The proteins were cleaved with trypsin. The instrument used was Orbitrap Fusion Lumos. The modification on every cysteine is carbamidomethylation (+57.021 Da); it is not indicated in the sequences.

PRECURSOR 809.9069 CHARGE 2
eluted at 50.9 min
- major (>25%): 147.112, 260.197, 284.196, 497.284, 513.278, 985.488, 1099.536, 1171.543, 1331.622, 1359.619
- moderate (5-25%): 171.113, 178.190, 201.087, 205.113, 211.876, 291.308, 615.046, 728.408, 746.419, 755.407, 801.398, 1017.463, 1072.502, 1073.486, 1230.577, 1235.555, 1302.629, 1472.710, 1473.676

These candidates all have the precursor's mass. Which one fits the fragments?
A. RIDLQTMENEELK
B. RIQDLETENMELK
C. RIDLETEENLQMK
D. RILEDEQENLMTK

(B)

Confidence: 99%
Peaks accounted for: b(11) at 1359.619; b(9) at 1099.536; b(8) at 985.488; y(1) at 147.112; y(2) at 260.197; y(11)-18 at 1331.622; b(4) at 513.278; b(6) at 755.407; b(10) at 1230.577; b(12) at 1472.710; parent-17^2+ at 801.398